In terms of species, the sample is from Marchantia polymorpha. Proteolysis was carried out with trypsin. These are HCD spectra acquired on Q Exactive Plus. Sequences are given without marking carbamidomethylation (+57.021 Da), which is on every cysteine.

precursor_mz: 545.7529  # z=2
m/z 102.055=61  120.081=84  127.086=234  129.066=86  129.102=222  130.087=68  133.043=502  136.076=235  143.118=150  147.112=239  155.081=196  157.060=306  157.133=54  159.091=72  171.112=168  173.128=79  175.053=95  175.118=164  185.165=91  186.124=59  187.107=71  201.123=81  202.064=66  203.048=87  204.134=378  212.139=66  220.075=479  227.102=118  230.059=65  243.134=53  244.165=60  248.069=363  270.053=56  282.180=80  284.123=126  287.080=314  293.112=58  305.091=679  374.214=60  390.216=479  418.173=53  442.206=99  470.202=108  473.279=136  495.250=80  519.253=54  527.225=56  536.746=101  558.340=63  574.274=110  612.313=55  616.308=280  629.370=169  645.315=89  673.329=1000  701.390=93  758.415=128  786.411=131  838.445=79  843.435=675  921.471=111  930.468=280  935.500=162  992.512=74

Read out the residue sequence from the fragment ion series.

The neutral mass calculated from the precursor m/z 545.7529 and charge 2+ is 1089.491 Da.

y ions: C-terminus first, starting mass water plus a proton (19.018):
y1 147.112: +128.094 = K
y2 204.134: +57.022 = G
y3 390.216: +186.082 = W
y4 519.253: +129.037 = E
y5 616.308: +97.055 = P
y6 673.329: +57.021 = G
y7 786.411: +113.082 = L/I
y8 843.435: +57.024 = G
y9 930.468: +87.033 = S
Between the last y ion and the whole peptide (MH+): 160.03 = C(+57.02)

Stepping through the b ions from the N-terminus, beginning from a proton (1.007):
b2 248.069: +247.062 = a gap consistent with C(+57.02) + S
b3 305.091: +57.022 = G
b4 418.173: +113.082 = L/I

Peptide matched to the spectrum: CSGLGPEWGK, computed mass 1089.491 Da. These steps cannot tell L from I.

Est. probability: 99%
Fragment ions: 673.329: y6, 305.091: b3, 843.435: y8, 133.043: a1, 220.075: a2, 390.216: y3, 204.134: y2, 248.069: b2, 287.080: b3-H2O, 616.308: y5, 930.468: y9, 147.112: y1, 127.086: internal GP-CO, 129.102: y1-H2O, 155.081: internal GP, 786.411: y7, 284.123: internal GPE, 227.102: internal PE, 470.202: internal GPEW, 536.746: prec-H2O++, 159.091: W immonium, 187.107: y2-NH3, 130.087: y1-NH3, 230.059: b2-H2O, 102.055: E immonium, 186.124: y2-H2O, 519.253: y4, 418.173: b4
Further peaks fit a co-eluting peptide: VAYEAALQAR (2+, m/z 546.30): 171.112: b2, 175.118: y1, 374.214: y3, 629.370: y6, 758.415: y7, 921.471: y8, 992.512: y9